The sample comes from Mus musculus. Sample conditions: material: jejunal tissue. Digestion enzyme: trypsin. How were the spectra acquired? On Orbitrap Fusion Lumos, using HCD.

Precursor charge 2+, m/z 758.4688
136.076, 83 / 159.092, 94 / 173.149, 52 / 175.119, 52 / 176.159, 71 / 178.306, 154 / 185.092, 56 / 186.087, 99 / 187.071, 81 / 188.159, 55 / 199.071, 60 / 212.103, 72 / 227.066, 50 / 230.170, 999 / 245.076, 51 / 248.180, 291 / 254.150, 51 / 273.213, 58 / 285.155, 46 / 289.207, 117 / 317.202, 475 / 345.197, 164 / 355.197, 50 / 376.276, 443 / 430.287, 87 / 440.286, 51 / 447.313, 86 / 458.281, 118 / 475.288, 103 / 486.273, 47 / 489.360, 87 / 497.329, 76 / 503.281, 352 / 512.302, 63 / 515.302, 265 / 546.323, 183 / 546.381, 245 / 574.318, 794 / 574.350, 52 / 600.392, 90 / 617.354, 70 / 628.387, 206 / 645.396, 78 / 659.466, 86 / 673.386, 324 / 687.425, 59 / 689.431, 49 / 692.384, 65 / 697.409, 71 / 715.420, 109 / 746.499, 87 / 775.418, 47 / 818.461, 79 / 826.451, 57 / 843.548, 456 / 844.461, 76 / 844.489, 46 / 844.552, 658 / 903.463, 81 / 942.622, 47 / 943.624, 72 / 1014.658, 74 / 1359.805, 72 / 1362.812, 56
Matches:
1. [+229.1629]-SWAVPSLGLK[+229.1629], probability 0.99
Modified residues: a TMT 6/10/11-plex tag on the N-terminus and a TMT 6/10/11-plex tag on K10
Molecular formula: C66[13C]8H120N14[15N]2O17
Precursor error: +0.3 ppm
Intensity explained: 54%
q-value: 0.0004
Measured neutral mass: 1514.923 Da
Termini: one end was not made by the enzyme
Order not shown by the fragments: none
Ion assignments:
* 159.09 = imm W
* 185.09 = int PS
* 230.17 = whole tag
* 289.21 = a1
* 317.20 = b1
* 355.20 = int AVPS
* 376.28 = y1
* 475.29 = a2
* 489.36 = y2
* 503.28 = b2
* 546.32 = a3
* 546.38 = y3
* 574.32 = b3
* 645.40 = a4
* 659.47 = y4
* 673.39 = b4
* 746.50 = y5
* 843.55 = y6
* 942.62 = y7